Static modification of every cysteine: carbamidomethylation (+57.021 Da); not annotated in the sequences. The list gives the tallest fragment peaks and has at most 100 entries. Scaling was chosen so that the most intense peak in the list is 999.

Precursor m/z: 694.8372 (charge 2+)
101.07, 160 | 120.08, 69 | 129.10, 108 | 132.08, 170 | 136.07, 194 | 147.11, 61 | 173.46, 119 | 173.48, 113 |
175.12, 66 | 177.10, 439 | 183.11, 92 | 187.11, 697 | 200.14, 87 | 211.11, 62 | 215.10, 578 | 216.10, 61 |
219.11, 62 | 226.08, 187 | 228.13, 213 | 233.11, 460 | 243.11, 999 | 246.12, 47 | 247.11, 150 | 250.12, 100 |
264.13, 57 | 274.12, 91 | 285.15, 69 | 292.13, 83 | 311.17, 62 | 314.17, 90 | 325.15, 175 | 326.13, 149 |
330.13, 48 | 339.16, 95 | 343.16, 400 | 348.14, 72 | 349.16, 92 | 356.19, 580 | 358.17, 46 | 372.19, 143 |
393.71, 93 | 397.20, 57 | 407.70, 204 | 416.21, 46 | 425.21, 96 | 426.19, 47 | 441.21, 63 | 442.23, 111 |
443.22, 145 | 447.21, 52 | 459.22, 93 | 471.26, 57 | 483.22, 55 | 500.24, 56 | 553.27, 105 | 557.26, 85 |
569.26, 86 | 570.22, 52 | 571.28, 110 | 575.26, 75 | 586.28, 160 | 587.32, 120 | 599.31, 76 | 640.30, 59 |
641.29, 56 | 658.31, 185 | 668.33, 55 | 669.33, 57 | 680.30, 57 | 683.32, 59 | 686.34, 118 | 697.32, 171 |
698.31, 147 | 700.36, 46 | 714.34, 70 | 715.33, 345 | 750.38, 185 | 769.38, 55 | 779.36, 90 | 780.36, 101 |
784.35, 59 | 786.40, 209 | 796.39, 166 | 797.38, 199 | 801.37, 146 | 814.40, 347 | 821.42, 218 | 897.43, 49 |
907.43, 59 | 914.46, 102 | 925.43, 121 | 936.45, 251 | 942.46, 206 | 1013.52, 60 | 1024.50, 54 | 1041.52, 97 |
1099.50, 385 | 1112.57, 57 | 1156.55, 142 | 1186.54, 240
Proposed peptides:
1) NQISQSGVQVDVD (near certain)
Mods: none
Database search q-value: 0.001
Source protein: Type I cytoskeletal 18 (ROHU_030168, A0A498L7I0)
Protein positions: 233-245
Neutral mass: 1387.660 Da
Specificity: one end was not made by the enzyme
Order not fixed by the main ion series: N1-Q2, V12-D13
Labelled peaks: Q immonium 101.07 | int. VQ-CO 200.14 | y2-H2O 215.10 | b2-NH3 226.08 | int. VQ 228.13 | y2 233.11 | b2 243.11 | int. GVQ 285.15 | int. VDV 314.17 | y3-H2O 330.13 | b3-NH3 339.16 | int. QVD 343.16 | y3 348.14 | b3 356.19 | int. QSGV 372.19 | int. ISQS 416.21 | b4-H2O 425.21 | b4-NH3 426.19 | int. VQVD 442.23 | b4 443.22 | y4 447.21 | b5-H2O 553.27 | y5-H2O 557.26 | b5 571.28 | y5 575.26 | b6-H2O 640.30 | b6-NH3 641.29 | b6 658.31 | b7-H2O 697.32 | b7-NH3 698.31 | b7 715.33 | b8-H2O 796.39 | b8-NH3 797.38 | y8-NH3 801.37 | b8 814.40 | a9 914.46 | b9-NH3 925.43 | b9 942.46 | b10-NH3 1024.50 | b10 1041.52 | b11 1156.55

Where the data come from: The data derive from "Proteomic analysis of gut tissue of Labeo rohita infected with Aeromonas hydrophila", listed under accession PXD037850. Source organism: Labeo rohita. Sample details: material: intestine tissue; treatment: vehicle (PBS injection); time: 48 hours post infection. Proteins were subjected to digestion with trypsin. The peptide ions were fragmented by HCD; the mass spectrometer was Orbitrap Fusion.